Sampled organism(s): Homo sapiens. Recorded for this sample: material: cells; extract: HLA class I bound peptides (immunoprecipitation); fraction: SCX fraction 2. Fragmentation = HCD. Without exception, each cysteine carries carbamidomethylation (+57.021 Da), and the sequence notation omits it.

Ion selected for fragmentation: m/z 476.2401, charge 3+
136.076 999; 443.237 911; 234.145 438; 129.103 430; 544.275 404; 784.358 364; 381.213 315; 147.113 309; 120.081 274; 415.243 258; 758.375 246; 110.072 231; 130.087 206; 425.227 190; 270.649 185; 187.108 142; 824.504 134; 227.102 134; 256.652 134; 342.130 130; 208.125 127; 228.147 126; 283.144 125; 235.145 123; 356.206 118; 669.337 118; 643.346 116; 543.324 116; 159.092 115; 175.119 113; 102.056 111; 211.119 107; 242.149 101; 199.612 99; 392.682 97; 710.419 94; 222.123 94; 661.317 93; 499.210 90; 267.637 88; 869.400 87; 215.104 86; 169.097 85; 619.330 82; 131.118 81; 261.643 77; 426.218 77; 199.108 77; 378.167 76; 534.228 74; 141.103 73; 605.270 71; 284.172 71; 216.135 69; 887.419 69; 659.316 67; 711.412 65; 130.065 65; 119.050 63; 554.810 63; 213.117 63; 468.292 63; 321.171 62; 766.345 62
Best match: ARQSPEDVYFSK
Conf.: very likely
Elemental formula: C63H95N17O21 | Monoisotopic mass: 1425.6888 Da | Backbone bonds with an ion: 10 of 11 | Organism: Homo sapiens | Order not shown by the fragments: A1-R2
Interpreted peaks:
102.056,Imm-E
120.081,Imm-F
129.103,y1-H2O+
130.087,y1-NH3+
136.076,Imm-Y
147.113,y1+
187.108,int DV-CO
199.108,int PE-CO
211.119,b2-NH3+
213.117,b4-H2O++
215.104,int DV
216.135,y2-H2O+
222.123,b4++
227.102,int PE
228.147,b2+
234.145,y2+
261.643,b5-H2O++
270.649,b5++
342.130,int PED
356.206,b3+
378.167,int DVY
381.213,y3+
392.682,b7++
415.243,a4+
425.227,b4-H2O+
443.237,b4+
544.275,y4+
643.346,y5+
669.337,b6+
758.375,y6+
766.345,b7-H2O+
784.358,b7+
869.400,y7-H2O+
887.419,y7+